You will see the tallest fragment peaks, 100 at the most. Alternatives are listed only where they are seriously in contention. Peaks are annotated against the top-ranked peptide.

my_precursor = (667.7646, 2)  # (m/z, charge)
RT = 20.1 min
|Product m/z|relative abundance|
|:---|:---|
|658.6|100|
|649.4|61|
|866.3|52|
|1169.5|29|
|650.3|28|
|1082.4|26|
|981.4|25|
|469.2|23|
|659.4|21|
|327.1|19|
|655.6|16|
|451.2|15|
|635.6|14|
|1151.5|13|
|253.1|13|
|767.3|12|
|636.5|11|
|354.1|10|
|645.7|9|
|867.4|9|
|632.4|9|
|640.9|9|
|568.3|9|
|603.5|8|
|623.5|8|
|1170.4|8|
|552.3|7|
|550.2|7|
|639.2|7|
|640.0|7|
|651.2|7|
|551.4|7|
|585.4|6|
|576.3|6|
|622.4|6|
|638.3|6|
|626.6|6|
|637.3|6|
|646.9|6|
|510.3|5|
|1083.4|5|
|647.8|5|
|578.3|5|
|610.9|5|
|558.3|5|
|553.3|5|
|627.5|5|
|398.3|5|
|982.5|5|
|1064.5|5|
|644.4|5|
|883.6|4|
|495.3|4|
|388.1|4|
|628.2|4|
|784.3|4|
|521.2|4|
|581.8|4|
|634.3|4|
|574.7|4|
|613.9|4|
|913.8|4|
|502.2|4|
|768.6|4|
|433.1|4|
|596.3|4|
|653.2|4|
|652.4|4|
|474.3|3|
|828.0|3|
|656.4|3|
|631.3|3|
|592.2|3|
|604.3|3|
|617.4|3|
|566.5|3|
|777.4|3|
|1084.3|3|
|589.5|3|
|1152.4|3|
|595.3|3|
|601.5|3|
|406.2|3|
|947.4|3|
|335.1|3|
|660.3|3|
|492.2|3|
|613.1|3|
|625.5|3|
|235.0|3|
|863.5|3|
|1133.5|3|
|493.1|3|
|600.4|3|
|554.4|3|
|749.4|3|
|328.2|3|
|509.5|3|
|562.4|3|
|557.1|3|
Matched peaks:
| m/z | ion |
|---|---|
| 253.1 | y2 +SM(ox) |
| 354.1 | y3 +T |
| 469.2 | y4 +D |
| 568.3 | y5 +V |
| 784.3 | y7 +SE |
| 947.4 | y8 +Y |
| 388.1 | b3 +SYH |
| 638.3 | b5 +YS |
| 767.3 | b6 +E |
| 866.3 | b7 +V |
| 981.4 | b8 +D |
| 1082.4 | b9 +T |
| 1169.5 | b10 +S |
| 451.2 | y4-H2O |
| 550.2 | y5-H2O |
| 749.4 | b6-H2O |
| 1064.5 | b9-H2O |
| 1151.5 | b10-H2O |
| 658.6 | precursor-H2O²⁺ |
| 867.4 | b7 isotope |
| 982.5 | b8 isotope |
| 1083.4 | b9 isotope |
| 1152.4 | b10-H2O isotope |
| 1170.4 | b10 isotope |
Best match: SYHYSEVDTSM(ox)
Estimated probability: 99%
Modified residues: oxidation on M11
Molecular formula: C56H79N13O23S
Error: +1.0 ppm
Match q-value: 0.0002
Measured neutral mass: 1333.515 Da
Termini: one end was not made by the enzyme

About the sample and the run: Recorded for this sample: run type: standard; material: synthetic tryptic peptide pool. Note that the data were acquired on Orbitrap Fusion ETD with CID fragmentation. The fragment scans are low resolution (about ±0.5 m/z). Material: synthetic peptides.